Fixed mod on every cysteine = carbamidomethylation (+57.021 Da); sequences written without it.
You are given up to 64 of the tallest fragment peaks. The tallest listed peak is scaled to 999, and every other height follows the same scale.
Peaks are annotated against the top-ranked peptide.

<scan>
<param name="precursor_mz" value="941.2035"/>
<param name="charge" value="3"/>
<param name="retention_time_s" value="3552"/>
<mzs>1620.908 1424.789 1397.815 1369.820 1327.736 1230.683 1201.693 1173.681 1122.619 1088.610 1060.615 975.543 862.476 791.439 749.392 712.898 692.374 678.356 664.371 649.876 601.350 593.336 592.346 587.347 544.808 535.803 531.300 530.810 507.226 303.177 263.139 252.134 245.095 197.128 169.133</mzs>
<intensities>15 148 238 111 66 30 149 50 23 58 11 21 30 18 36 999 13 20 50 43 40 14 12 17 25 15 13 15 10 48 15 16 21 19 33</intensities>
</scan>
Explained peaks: {"y2 +QR": 303.177, "y5 +FVE": 678.356, "y6 +A": 749.392, "y7 +L": 862.476, "y11": 1230.683, "y12 +P": 1327.736, "y12²⁺": 664.371, "y13 +P": 1424.789, "y13²⁺": 712.898, "y15 +PV": 1620.908, "b6": 692.374, "b7 +V": 791.439, "b10 +PSL": 1088.610, "b10²⁺": 544.808, "b11 +L": 1201.693, "b11²⁺": 601.350, "b12²⁺ +P": 649.876, "b13 +V": 1397.815, "b10-H2O²⁺": 535.803, "b11-H2O²⁺": 592.346, "a10": 1060.615, "a13": 1369.820, "int(VP-CO)": 169.133, "int(VP)": 197.128, "int(PPG)": 252.134}
Top candidate: TGLTYRVPSLLPVPPGPTLLAFVEQR
Match probability: 0.99
PTMs: none
Error: -0.5 ppm
Share of listed intensity explained: 92%
Protein's organism: Homo sapiens

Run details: Origin (species): Homo sapiens. Digestion was done with trypsin. Peptide fragmentation: HCD.